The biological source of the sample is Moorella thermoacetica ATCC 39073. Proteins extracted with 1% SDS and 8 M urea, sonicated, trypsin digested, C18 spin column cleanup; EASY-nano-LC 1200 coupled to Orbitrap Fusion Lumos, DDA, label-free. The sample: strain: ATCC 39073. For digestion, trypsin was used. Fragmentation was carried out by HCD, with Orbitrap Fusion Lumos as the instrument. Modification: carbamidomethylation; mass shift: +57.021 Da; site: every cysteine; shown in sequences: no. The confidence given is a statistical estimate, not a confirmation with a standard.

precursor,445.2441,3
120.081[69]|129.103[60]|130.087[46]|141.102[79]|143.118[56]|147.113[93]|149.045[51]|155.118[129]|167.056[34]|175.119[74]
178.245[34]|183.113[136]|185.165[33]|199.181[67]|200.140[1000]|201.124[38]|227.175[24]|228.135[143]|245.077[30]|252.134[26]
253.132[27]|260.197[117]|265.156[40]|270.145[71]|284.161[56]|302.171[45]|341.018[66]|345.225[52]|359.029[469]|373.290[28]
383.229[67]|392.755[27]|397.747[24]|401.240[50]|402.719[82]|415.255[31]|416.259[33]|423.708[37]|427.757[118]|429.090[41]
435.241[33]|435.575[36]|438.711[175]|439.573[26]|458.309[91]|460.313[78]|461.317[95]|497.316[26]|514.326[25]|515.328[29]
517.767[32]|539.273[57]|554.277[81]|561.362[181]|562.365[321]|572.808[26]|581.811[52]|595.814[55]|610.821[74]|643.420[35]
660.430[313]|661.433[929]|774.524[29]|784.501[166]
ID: LLAAGISPDLVAR, carrying a calcium ion in place of two protons (+37.947 Da) at an undetermined site
ID confidence: 30%
Measured neutral mass: 1332.710 Da
Peak labels: y1 175.119 | a2 199.181 | b2 227.175 | y3 345.225 | precursor-NH3^3+ 439.573 | y4 458.309 | y11^2+ 554.277 | y12^2+ 610.821